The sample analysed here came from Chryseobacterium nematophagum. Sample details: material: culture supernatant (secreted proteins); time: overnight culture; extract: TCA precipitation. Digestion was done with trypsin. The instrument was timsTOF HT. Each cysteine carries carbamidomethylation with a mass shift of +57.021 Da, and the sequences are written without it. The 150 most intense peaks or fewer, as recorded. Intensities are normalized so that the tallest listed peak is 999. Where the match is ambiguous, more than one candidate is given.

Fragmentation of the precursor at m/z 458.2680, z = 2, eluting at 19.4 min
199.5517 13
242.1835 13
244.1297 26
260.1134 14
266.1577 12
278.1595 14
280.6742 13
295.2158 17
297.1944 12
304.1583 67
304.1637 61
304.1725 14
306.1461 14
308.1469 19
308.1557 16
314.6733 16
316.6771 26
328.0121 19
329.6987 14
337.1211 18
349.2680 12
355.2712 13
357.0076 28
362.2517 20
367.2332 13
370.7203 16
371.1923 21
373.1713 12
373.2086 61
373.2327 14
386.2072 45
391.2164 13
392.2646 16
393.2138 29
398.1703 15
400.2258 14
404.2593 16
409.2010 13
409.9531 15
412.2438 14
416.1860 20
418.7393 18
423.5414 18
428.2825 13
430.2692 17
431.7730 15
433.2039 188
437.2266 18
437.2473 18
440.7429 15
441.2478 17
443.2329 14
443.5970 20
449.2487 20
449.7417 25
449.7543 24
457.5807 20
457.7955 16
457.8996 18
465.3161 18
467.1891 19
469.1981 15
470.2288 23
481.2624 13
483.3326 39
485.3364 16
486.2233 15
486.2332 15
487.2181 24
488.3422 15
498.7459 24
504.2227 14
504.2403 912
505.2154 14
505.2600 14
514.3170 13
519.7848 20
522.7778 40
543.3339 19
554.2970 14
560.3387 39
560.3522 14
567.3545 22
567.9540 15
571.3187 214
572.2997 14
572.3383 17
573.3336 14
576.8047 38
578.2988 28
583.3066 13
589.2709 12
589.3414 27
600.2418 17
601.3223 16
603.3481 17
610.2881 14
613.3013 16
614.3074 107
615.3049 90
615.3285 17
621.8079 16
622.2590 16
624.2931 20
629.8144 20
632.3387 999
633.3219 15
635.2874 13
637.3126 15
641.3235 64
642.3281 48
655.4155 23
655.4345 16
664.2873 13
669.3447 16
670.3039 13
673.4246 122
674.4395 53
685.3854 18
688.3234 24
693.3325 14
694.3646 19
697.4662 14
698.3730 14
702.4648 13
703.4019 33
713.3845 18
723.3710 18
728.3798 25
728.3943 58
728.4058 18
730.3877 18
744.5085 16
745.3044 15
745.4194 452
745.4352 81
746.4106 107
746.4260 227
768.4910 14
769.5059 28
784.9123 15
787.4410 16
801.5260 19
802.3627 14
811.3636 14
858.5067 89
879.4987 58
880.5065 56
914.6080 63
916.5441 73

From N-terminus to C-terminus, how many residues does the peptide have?
It contains 8 residues.

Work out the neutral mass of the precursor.
914.521 Da, the result of (m/z minus 1.00728) times 2.

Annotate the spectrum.
y2 at 304.1637, y3 at 433.2039, y4 at 504.2403, y5 at 632.3387, y5²⁺ at 316.6771, y6 at 745.4194, y6²⁺ at 373.2086, y7 at 858.5067, b5 at 483.3326, y3-NH3 at 416.1860, y4-H2O at 486.2332, y4-NH3 at 487.2181, y5-NH3²⁺ at 308.1557, y6-NH3 at 728.3943, b5-H2O at 465.3161, precursor-NH3²⁺ at 449.7543, int ILK at 355.2712, y6 M+1 at 746.4260

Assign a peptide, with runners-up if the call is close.
GILKAEER
Confidence: very strong

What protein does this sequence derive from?
Pyrroline-5-carboxylate reductase (proC, A0A3M7TKY9), residues 254 to 261.